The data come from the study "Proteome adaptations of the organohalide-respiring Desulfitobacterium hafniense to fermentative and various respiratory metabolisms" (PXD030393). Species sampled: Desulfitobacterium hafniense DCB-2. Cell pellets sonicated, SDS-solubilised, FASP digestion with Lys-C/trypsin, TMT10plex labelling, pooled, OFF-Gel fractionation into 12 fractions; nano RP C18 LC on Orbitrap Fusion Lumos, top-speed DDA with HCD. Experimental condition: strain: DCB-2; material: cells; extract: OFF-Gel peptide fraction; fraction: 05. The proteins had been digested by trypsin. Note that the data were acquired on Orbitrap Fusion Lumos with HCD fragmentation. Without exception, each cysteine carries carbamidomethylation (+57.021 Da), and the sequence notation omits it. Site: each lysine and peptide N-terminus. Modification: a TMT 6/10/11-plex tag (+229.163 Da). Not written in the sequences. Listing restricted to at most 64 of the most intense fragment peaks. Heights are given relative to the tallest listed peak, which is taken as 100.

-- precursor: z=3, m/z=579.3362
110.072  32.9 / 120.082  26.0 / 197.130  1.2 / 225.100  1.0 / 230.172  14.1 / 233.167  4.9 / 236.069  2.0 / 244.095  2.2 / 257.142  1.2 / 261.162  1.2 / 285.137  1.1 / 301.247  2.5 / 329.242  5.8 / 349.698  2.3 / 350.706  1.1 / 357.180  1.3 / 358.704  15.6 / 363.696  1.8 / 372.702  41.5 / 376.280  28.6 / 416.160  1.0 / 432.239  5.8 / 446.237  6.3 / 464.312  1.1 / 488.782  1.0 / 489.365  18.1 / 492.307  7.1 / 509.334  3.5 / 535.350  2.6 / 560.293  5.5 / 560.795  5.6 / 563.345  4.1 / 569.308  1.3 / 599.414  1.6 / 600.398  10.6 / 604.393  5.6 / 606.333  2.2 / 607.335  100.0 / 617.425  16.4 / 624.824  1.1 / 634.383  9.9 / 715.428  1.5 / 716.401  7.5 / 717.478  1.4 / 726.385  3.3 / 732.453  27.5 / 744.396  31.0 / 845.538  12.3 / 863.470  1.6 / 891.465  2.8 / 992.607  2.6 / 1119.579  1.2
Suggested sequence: VYDHFIDQIK (confidence 99%)
Mods: only the fixed ones
Chemical formula: C76[13C]8H128N16[15N]2O21
Precursor mass error: +9.0 ppm
Bonds covered: 9 of 9
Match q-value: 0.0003
Source protein: Radical SAM domain protein (Dhaf_2925, B8FYM5)
Location: 28-37
Taxon: Desulfitobacterium hafniense
Precursor neutral mass: 1734.987 Da
Order not shown by the fragments: none
Assigned peaks: {"H immonium": 110.072, "F immonium": 120.082, "cleaved tag": 230.172, "int(FI-CO)": 233.167, "int(DQ)": 244.095, "int(HF-CO)": 257.142, "int(FI)": 261.162, "int(HF)": 285.137, "a1": 301.247, "b1": 329.242, "int(IDQ)": 357.180, "b4-H2O++": 363.696, "b4++": 372.702, "y1": 376.280, "int(YDH)": 416.160, "b5++": 446.237, "a2": 464.312, "y2": 489.365, "b2": 492.307, "b7++": 560.293, "b7++ M+1": 560.795, "y3-H2O": 599.414, "y3-NH3": 600.398, "b3": 607.335, "y3": 617.425, "y4-NH3": 715.428, "a4": 716.401, "b4-H2O": 726.385, "y4": 732.453, "b4": 744.396, "y5": 845.538, "a5": 863.470, "b5": 891.465, "y6": 992.607, "b7": 1119.579}